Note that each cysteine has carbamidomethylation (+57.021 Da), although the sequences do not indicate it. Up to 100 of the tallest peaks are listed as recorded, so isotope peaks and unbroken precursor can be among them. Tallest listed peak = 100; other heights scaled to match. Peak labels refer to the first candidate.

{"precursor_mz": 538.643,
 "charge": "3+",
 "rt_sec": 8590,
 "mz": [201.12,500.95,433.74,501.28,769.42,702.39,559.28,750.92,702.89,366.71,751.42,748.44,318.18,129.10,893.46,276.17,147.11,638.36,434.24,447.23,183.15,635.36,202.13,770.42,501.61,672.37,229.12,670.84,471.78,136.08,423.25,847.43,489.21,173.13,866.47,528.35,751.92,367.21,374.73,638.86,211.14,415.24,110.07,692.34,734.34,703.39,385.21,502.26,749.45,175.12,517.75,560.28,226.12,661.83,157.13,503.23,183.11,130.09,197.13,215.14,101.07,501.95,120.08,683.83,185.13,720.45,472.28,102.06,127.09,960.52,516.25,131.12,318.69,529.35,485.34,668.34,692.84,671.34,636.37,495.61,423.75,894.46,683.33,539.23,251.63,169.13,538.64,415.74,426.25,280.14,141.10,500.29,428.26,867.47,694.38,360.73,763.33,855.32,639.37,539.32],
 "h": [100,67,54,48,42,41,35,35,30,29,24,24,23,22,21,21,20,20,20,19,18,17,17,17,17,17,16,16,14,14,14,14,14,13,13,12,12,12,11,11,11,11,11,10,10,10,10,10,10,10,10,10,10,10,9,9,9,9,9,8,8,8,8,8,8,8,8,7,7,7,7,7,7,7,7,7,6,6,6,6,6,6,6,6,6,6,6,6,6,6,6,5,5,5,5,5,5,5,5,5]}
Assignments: y1 +R at 175.12 | y2 +T at 276.17 | y4 +PE at 502.26 | y4(2+) at 251.63 | y5 +G at 559.28 | y5(2+) at 280.14 | y6 +L at 672.37 | y7 +P at 769.42 | y7(2+) at 385.21 | y8 +P at 866.47 | y8(2+) at 433.74 | y12(2+) at 638.36 | y13(2+) +Q at 702.39 | y14(2+) +P at 750.92 | y14(3+) at 500.95 | b2 +LP at 211.14 | b7 at 748.44 | b7(2+) at 374.73 | b8(2+) +P at 423.25 | b9(2+) +P at 471.78 | a2 at 183.15 | a7 at 720.45 | parent(3+) at 538.64 | PQGRPV internal at 635.36 | Imm-Q at 101.07 | Imm-E at 102.06 | b8(2+) iso1 at 423.75 | y8(2+) iso1 at 434.24 | b9(2+) iso1 at 472.28 | y14(3+) iso1 at 501.28 | y14(3+) iso2 at 501.61 | y14(3+) iso3 at 501.95 | y5 iso1 at 560.28 | PQGRPV internal iso1 at 636.37 | y12(2+) iso1 at 638.86 | y12(2+) iso2 at 639.37 | y13(2+) iso1 at 702.89 | y13(2+) iso2 at 703.39 | b7 iso1 at 749.45 | y14(2+) iso1 at 751.42 | y14(2+) iso2 at 751.92 | y7 iso1 at 770.42 | y8 iso1 at 867.47
Putative peptide: LPQGRPVPPLGPETR
Certainty: firm, 99%
Formula: C72H120N22O20 | Calculated mass: 1612.9049 Da | Bonds covered: 10 of 14 | From protein: Ral GTPase-activating protein subunit beta (RALGAPB, Q86X10) | Species: Homo sapiens | Observed mass: 1612.907 Da | Stretches of unproven order: G4-V7, P12-E13

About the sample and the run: Biological source: Homo sapiens. The sample: material: primary fallopian tube epithelial cells. The enzyme used for digestion was trypsin. Fragmentation was carried out by HCD.